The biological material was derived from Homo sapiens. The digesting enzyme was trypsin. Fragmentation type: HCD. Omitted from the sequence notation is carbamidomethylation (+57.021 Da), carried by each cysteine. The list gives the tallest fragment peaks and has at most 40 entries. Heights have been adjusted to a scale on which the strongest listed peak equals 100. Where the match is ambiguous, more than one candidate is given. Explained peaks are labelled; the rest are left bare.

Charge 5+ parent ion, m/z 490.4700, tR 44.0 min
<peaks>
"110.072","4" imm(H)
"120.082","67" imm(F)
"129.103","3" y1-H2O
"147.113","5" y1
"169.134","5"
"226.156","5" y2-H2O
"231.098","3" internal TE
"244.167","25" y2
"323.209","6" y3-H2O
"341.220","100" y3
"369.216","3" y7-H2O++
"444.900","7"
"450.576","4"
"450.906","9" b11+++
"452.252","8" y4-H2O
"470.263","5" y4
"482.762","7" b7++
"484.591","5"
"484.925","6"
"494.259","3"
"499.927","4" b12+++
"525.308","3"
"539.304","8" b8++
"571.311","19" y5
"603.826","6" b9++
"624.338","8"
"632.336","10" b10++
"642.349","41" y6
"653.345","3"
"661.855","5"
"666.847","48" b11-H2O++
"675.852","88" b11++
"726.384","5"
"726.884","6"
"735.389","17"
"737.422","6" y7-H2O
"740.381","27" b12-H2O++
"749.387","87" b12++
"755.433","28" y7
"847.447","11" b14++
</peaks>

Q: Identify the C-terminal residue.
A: That is lysine (K).

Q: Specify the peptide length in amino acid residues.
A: A total of 21 residues.

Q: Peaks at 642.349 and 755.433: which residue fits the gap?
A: The observed gap, 113.084, agrees with the residue mass of leucine or isoleucine (L/I), 113.084.

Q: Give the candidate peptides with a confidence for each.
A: LRDKQWHLEGSFPVLATEPPK
Est. probability: 0.99
Next best: none found